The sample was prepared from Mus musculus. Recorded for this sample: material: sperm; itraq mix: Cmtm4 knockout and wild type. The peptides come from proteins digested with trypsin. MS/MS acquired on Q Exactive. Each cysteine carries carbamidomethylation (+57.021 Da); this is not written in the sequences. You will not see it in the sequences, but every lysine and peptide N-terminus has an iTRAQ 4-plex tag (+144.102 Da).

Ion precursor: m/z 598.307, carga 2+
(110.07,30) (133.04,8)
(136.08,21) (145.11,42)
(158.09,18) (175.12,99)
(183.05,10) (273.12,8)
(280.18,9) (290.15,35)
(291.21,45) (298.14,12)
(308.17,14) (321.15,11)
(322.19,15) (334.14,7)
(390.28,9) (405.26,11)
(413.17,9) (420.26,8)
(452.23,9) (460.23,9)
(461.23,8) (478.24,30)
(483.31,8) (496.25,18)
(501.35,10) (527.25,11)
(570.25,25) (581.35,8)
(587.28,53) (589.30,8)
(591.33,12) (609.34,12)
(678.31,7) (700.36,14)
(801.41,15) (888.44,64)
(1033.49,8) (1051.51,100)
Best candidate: YSTLPAEDR
Confidence in the match: near certain
Formula: C49[13C]3H82N13[15N]O18 | Cleavages seen: 6 of 8 | Protein: Anoctamin-1 (Ano1, Q8BHY3) | Position in protein: 7-15 | Organism: Mus musculus | Stretches of unproven order: P5-E7
Matched peaks: 175.12 is y1; 290.15 is y2; 587.28 is y5; 700.36 is y6; 801.41 is y7; 888.44 is y8; 308.17 is b1; 496.25 is b3; 609.34 is b4; 158.09 is y1-17; 273.12 is y2-17; 570.25 is y5-17; 478.24 is b3-18; 591.33 is b4-18; 280.18 is a1; 589.30 is prec-18^2; 298.14 is PAE internal; 413.17 is PAED internal; 136.08 is Imm-Y; 145.11 is tag ion